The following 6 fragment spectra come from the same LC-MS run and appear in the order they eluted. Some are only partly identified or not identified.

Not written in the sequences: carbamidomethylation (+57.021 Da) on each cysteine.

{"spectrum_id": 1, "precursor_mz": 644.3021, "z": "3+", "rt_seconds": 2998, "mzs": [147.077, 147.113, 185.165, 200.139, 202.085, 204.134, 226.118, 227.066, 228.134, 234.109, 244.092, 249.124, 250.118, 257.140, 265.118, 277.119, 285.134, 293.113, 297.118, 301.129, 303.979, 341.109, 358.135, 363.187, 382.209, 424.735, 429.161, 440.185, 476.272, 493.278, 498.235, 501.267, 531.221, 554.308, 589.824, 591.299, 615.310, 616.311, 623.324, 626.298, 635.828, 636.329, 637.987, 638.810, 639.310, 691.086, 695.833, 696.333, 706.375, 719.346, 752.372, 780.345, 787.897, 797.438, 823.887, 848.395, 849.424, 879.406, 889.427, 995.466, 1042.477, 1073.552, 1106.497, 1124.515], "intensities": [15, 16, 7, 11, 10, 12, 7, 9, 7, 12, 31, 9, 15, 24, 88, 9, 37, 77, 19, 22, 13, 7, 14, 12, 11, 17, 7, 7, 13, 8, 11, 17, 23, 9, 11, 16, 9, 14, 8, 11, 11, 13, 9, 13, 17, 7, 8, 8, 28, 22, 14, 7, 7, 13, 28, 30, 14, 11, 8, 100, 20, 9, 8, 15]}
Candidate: HFPEAGIHYVDSTTGDGK [fairly high, 90%]
Bonds covered: 7 of 17; Observed mass: 1929.884 Da
Fragment matches: 147.113 [y1]; 204.134 [y2]; 257.140 [a2]; 285.134 [b2]; 752.372 [b7]; 780.345 [y8]; 823.887 [y16++]; 879.406 [y9]; 889.427 [b8]; 1042.477 [y10]

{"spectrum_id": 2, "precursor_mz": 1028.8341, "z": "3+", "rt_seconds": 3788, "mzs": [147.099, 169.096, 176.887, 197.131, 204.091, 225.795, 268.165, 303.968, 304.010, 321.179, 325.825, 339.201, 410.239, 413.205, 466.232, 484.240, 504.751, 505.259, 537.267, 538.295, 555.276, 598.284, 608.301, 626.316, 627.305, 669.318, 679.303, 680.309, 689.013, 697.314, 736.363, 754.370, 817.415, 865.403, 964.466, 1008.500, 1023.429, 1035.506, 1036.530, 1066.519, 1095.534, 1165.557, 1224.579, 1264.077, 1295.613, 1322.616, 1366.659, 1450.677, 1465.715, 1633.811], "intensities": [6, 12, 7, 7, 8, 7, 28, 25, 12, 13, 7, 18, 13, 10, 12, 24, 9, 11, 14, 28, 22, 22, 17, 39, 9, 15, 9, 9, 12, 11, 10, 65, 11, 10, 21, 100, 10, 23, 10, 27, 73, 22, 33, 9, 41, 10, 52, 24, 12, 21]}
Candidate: SEPVAAAQPAGSPGETPAVAAESPELANYSSK selected as M+1 [high, 99%]
Bonds covered: 16 of 31; Observed mass: 3083.480 Da (M+1 peak)
Fragment matches: 169.096 [internal PA]; 197.131 [internal PV]; 268.165 [internal PVA]; 321.179 [y3]; 339.201 [internal PVAA]; 410.239 [internal PVAAA]; 413.205 [b4]; 466.232 [b5-H2O]; 484.240 [b5]; 504.751 [y9++]; 537.267 [b6-H2O]; 538.295 [internal PVAAAQ]; 555.276 [b6]; 598.284 [y5]; 608.301 [b7-H2O]; 626.316 [b7]; 669.318 [y6]; 736.363 [b8-H2O]; 754.370 [b8]; 817.415 [y16++]; 1008.500 [y9]; 1066.519 [b12]; 1095.534 [y10]; 1165.557 [y24++]; 1224.579 [y11]; 1295.613 [y12]; 1366.659 [y13]; 1450.677 [b16]; 1465.715 [y14]; 1633.811 [y16]

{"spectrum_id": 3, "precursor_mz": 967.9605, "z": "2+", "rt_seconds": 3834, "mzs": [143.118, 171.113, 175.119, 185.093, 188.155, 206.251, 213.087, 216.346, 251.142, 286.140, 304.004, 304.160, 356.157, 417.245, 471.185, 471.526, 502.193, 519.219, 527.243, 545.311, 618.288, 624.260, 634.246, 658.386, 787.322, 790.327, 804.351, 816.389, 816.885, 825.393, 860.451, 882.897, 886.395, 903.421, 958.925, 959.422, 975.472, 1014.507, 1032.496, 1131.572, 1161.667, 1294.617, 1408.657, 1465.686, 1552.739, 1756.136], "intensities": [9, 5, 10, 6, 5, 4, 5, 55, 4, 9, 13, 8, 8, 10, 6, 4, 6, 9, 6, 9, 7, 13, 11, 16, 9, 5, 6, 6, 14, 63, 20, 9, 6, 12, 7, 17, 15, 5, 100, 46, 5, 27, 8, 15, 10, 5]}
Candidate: GIDPSGNYVGDSDLQLER [high, 99%]
Bonds covered: 15 of 17; Observed mass: 1933.906 Da; Peptide ends: one end was not made by the enzyme
Fragment matches: 143.118 [a2]; 171.113 [b2]; 175.119 [y1]; 185.093 [internal PS]; 213.087 [internal DP]; 286.140 [b3]; 304.160 [y2]; 356.157 [internal PSGN]; 417.245 [y3]; 519.219 [internal PSGNY]; 527.243 [b6]; 545.311 [y4]; 618.288 [internal PSGNYV]; 624.260 [b7-NH3]; 658.386 [y5]; 787.322 [b8-NH3]; 804.351 [b8]; 816.389 [y15-H2O++]; 816.885 [y15-NH3++]; 825.393 [y15++]; 860.451 [y7]; 882.897 [y16++]; 886.395 [b9-NH3]; 903.421 [b9]; 975.472 [y8]; 1032.496 [y9]; 1131.572 [y10]; 1294.617 [y11]; 1408.657 [y12]; 1465.686 [y13]; 1552.739 [y14]

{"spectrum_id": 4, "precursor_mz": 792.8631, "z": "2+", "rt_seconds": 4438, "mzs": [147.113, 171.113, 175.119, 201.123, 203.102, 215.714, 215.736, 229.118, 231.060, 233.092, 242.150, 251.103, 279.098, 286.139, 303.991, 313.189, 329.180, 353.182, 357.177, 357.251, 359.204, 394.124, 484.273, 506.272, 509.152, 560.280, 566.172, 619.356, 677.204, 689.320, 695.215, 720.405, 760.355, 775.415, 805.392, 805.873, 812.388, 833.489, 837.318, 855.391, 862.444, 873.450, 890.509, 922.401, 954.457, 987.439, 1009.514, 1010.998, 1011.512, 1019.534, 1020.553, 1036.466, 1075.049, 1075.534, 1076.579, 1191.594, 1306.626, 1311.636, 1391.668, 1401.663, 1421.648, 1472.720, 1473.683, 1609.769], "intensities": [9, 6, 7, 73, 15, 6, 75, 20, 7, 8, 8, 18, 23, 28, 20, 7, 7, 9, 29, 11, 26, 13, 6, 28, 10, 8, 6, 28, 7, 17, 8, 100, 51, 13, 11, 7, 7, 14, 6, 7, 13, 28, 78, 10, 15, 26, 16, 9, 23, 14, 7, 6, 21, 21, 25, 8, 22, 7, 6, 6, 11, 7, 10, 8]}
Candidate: YDDDGEGITLFRPS [high, 99%]
Bonds covered: 12 of 13; Observed mass: 1583.712 Da; Peptide ends: one end was not made by the enzyme
Fragment matches: 203.102 [y2]; 251.103 [a2]; 279.098 [b2]; 357.177 [internal GEGI]; 359.204 [y3]; 394.124 [b3]; 506.272 [y4]; 509.152 [b4]; 566.172 [b5]; 619.356 [y5]; 677.204 [b6-H2O]; 695.215 [b6]; 720.405 [y6]; 833.489 [y7]; 890.509 [y8]; 1076.579 [y10]; 1191.594 [y11]; 1306.626 [y12]; 1421.648 [y13]

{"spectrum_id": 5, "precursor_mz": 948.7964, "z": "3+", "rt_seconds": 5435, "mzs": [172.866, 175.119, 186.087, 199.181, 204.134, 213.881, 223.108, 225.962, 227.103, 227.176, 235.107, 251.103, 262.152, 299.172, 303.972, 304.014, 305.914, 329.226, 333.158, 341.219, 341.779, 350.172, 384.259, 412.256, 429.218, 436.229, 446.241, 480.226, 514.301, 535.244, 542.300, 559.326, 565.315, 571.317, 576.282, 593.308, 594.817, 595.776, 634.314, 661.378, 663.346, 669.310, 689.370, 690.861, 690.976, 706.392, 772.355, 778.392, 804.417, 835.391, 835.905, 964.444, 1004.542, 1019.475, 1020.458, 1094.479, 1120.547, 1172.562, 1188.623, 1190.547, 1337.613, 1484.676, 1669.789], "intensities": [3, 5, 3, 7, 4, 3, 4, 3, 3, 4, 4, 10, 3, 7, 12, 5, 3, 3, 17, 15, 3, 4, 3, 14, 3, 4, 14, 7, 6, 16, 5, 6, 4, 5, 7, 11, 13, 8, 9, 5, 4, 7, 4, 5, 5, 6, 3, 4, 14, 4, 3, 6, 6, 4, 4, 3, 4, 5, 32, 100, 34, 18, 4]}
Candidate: SYVSEPELATFSGDTAPSSLGLVGSESR selected as M+1 [fairly high, 90%]
Bonds covered: 9 of 27; Observed mass: 2843.367 Da (M+1 peak)
Fragment matches: 175.119 [y1]; 223.108 [a2]; 251.103 [b2]; 262.152 [y2]; 350.172 [b3]; 535.244 [y5]; 594.817 [y12++]; 634.314 [y6]; 804.417 [y8]; 1004.542 [y10]; 1188.623 [y12]

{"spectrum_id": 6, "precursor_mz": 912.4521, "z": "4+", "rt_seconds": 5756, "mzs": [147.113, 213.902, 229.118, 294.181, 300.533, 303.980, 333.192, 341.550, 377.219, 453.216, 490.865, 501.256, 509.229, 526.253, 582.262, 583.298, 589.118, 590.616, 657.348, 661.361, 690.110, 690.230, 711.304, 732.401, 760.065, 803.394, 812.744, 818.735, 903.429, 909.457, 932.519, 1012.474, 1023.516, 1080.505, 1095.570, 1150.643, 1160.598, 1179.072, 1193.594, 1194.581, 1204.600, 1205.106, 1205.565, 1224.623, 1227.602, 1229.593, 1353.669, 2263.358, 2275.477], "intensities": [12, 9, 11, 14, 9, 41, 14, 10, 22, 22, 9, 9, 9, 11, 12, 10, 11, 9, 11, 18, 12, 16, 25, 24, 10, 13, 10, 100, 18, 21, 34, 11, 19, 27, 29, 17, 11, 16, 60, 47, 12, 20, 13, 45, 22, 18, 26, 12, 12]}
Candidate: LN(deam)GSEVGHWVLPPAQDQPLVEANHLLHESDTDK [low, 60%] / something unlisted [low, 40%]
Observed mass: 3645.779 Da
Fragment matches: 147.113 [y1]; 229.118 [b2]; 818.735 [y22+++]; 909.457 [y16++]; 1080.505 [b10]; 1179.072 [y21++]; 1193.594 [b11]; 1194.581 [y10]; 1227.602 [y22++]

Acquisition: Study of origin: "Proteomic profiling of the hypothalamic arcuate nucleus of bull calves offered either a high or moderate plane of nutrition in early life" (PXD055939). Sample organism: Bos taurus. Sample details: material: hypothalamic arcuate nucleus. Digestion of the proteins employed trypsin. The spectra come from Q Exactive HF, and fragmentation was by HCD.